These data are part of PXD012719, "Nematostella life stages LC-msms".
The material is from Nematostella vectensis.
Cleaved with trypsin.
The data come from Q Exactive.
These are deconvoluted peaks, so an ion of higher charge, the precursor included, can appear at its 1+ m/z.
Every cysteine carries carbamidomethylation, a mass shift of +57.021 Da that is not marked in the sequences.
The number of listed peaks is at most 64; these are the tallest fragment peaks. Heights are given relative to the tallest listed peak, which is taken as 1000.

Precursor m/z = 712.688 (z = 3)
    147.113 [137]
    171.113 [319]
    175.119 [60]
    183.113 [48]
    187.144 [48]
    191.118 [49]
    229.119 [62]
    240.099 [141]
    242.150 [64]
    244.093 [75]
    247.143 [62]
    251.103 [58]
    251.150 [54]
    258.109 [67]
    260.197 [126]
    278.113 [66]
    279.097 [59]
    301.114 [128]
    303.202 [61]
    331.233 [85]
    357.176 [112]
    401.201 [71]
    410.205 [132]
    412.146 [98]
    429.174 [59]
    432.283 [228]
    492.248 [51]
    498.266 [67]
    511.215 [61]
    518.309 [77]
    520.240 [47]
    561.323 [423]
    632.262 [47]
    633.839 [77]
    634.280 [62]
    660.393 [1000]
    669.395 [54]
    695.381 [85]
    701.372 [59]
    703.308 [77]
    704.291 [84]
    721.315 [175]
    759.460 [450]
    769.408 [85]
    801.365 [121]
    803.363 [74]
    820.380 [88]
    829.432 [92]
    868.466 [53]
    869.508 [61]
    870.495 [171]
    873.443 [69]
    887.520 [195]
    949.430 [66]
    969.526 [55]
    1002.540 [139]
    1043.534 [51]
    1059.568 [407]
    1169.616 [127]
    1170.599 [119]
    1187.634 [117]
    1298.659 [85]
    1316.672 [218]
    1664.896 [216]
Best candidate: AVADYNSVEQGDQVVETAIK
ID confidence: almost certain, 99%
Modified residues: none; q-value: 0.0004; Protein: Peroxisomal multifunctional enzyme type 2 (NEMVEDRAFT_v1g217427, A7STV7); Position in protein: 70-89; Protein's organism: Nematostella vectensis; Measured neutral mass: 2135.042 Da; Residues whose order the peaks leave open: A1-V2
Marked peaks: y6 = 660.393 | y7 = 759.460 | y5 = 561.323 | y10 = 1059.568 | b2 = 171.113 | y4 = 432.283 | y12 = 1316.672 | y8 = 887.520 | b7 = 721.315 | y8-NH3 = 870.495 | int EQ-H2O = 240.099 | y9 = 1002.540 | y1 = 147.113 | int QGD = 301.114 | y11-H2O = 1169.616 | y2 = 260.197 | y11-NH3 = 1170.599 | y11 = 1187.634 | b4 = 357.176 | b8 = 820.380 | y12-H2O = 1298.659 | y3 = 331.233 | b7-NH3 = 704.291 | b7-H2O = 703.308 | int DQ = 244.093 | b8-NH3 = 803.363 | int VETA = 401.201 | int EQ = 258.109 | int YN = 278.113 | b9 = 949.430 | b3 = 242.150 | int VE = 229.119 | b6 = 634.280 | y8-H2O = 869.508 | int QGDQ = 429.174 | int DY = 279.097 | int DY-CO = 251.103 | a5 = 492.248 | b5 = 520.240